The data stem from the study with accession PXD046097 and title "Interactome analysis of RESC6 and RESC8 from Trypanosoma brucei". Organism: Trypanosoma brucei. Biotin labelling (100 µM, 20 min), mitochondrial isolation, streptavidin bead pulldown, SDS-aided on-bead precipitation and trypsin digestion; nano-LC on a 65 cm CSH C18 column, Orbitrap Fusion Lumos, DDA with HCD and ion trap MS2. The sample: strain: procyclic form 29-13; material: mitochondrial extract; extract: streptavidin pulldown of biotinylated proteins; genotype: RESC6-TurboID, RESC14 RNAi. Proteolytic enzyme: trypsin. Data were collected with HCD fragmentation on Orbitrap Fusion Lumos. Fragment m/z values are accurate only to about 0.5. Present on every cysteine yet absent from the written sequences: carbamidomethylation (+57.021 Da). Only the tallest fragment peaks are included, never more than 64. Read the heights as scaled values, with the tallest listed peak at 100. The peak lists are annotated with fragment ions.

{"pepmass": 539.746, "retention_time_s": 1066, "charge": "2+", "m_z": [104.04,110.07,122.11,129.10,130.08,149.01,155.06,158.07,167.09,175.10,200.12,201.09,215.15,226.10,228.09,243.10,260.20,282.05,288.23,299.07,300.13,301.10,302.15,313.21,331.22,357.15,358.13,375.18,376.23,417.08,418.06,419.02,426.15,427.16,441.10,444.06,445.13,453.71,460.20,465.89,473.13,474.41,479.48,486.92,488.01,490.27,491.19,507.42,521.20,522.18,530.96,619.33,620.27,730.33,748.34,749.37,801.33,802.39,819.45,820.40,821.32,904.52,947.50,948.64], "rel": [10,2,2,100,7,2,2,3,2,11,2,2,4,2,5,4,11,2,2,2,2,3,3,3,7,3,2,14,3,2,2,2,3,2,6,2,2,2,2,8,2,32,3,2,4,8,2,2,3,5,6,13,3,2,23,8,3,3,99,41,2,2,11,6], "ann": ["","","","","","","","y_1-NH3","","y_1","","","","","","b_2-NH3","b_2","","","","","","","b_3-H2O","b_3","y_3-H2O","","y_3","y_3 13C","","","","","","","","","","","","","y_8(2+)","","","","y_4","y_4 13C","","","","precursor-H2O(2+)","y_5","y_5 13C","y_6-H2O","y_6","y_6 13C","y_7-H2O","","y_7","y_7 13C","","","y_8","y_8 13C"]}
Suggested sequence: MKAEEDAER
ID confidence: 99%
Modifications: none
Backbone bonds with an ion: 7 of 8
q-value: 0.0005
Source protein: DUF7759 domain-containing protein (Tb04.3M17.610, Q584J4)
Residues the ladder does not order: A7-E8